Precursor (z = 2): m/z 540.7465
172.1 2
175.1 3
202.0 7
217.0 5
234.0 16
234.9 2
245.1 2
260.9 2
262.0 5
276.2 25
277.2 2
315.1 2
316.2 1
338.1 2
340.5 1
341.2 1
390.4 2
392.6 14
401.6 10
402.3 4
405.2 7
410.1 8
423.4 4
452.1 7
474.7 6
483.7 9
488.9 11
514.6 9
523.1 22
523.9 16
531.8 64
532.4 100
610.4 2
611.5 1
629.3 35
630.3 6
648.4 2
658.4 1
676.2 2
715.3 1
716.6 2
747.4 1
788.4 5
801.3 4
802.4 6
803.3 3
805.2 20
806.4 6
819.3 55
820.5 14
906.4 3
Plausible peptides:
  NFW[Trp->Kynurenin]SHETR | high, 90%
PTMs: oxidation to kynurenine on W3
Explained intensity: 57%
Bonds covered: 6 of 7
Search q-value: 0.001
Source protein: DNA-dependent protein kinase catalytic subunit (PRKDC, P78527)
Position in protein: 2523-2530
Precursor neutral mass: 1079.478 Da
Order not fixed by the main ion series: S4-H5
Annotated peaks: y1 = 175.1; y2 = 276.2; y3 = 405.2; y5 = 629.3; y5²⁺ = 315.1; y6 = 819.3; y6²⁺ = 410.1; y7²⁺ = 483.7; b2 = 262.0; b3 = 452.1; b5 = 676.2; b6 = 805.2; b7 = 906.4; y6-H2O = 801.3; y6-NH3 = 802.4; b6-NH3 = 788.4; a2 = 234.0; prec-H2O²⁺ = 531.8; y5 iso1 = 630.3; y6-NH3 iso1 = 803.3; b6 iso1 = 806.4; y6 iso1 = 820.5

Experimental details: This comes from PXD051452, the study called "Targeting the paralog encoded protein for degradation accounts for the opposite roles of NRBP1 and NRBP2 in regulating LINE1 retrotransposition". Derived from Homo sapiens. The sample: strain: MCF-7; material: cells; extract: immunoprecipitate, in-gel trypsin digest. Proteolysis was carried out with trypsin. The fragment scans are low resolution (about ±0.5 m/z).